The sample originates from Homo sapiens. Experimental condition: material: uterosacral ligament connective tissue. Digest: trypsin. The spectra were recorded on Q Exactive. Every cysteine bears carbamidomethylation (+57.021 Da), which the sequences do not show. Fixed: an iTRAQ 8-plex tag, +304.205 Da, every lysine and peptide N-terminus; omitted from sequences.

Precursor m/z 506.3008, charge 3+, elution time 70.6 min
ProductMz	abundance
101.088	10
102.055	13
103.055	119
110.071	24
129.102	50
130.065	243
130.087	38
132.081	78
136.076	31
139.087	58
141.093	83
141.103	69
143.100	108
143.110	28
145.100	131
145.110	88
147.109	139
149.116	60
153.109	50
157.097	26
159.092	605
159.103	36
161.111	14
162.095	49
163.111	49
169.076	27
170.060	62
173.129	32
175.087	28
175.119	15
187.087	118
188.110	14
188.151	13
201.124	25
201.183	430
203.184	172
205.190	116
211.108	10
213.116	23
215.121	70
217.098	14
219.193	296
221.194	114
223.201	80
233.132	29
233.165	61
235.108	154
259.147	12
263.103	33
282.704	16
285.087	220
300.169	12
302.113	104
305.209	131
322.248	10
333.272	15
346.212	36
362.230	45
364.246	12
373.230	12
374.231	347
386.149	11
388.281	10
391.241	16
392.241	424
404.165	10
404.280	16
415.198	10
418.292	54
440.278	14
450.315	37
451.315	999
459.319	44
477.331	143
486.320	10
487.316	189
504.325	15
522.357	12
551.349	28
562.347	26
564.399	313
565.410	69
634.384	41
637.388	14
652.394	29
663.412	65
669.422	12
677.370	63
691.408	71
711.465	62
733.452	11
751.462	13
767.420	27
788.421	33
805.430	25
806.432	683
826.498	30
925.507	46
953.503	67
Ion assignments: 159.092: immonium W | 235.108: DF-CO internal | 263.103: DF internal | 282.704: y2++ | 300.169: LW internal | 302.113: WD internal | 305.209: tag ion | 364.246: a1 | 392.241: b1 | 415.198: LWD internal | 451.315: y1 | 477.331: a2 | 487.316: b2-H2O | 564.399: y2 | 663.412: a3 | 691.408: b3 | 711.465: y3 | 788.421: b4-H2O | 806.432: b4 | 826.498: y4 | 925.507: a5 | 953.503: b5
Likeliest peptide: SLWDFLK, probable
Modified residues: only the fixed ones
Chemical formula: C59[13C]14H113N15[15N]2O17
Mass error: -6.9 ppm
Intensity explained: 47%
From protein: Apolipoprotein B-100 (APOB, P04114)
Residues: 3683-3689
Observed mass: 1515.881 Da